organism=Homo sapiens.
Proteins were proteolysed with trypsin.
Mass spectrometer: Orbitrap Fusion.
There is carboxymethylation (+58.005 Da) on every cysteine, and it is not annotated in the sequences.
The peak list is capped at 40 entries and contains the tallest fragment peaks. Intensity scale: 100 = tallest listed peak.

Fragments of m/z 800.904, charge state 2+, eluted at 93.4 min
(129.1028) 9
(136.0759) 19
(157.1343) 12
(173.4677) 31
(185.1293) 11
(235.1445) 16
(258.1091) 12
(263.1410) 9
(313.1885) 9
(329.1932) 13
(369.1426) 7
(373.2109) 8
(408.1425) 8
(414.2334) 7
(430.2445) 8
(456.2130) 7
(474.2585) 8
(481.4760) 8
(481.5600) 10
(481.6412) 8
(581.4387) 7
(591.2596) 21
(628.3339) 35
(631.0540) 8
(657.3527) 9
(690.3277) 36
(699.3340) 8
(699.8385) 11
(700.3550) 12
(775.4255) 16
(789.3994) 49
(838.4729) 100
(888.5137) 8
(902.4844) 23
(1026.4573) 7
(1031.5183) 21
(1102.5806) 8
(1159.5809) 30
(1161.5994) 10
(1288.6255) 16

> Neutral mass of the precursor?
Result 1599.793 Da; calc: (m/z − 1.00728) × 2.

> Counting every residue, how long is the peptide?
15 amino acid residues.

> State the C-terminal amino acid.
R, that is, arginine.

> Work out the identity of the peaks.
| m/z | ion |
|---|---|
| 329.1932 | y3 +PGR |
| 430.2445 | y4 +T |
| 591.2596 | y5 +C |
| 690.3277 | y6 +V |
| 789.3994 | y7 +V |
| 902.4844 | y8 +I |
| 1031.5183 | y9 +E |
| 1159.5809 | y11 +GA |
| 1288.6255 | y12 +E |
| 185.1293 | b2 +AL |
| 313.1885 | b3 +Q |
| 699.3340 | b7 |
| 699.8385 | y13-H2O²⁺ |
| 157.1343 | a2 |
| 258.1091 | QE internal |

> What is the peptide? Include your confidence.
1) ALQEGAEIVVCTPGR [0.99]
Probable co-eluting peptide: GISQTNLITTVTPEK (2+), giving y3 373.2109, y4 474.2585, y7 775.4255, y8 888.5137